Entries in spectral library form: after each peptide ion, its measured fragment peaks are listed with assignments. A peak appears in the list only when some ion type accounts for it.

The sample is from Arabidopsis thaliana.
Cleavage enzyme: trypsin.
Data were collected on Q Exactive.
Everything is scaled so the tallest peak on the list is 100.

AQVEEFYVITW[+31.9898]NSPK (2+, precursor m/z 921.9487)
428.217 20 b4
445.238 56 y4
505.228 5 internal-VEEF
539.248 9 b5-H2O
645.305 6 y5-H2O
663.309 16 y5
704.332 11 b6
746.354 10 y6-H2O
764.359 56 y6
859.430 11 y7-H2O
867.390 9 b7
877.440 64 y7
958.498 12 y8-H2O
966.460 8 b8
976.510 59 y8
1121.563 20 y9-H2O
1139.575 97 y9
1268.640 12 y10-H2O
1286.648 84 y10
1397.684 18 y11-H2O
1415.690 72 y11
1526.707 24 y12-H2O
1544.729 100 y12
1625.787 25 y13-H2O
1643.794 85 y13
Est. probability: 0.90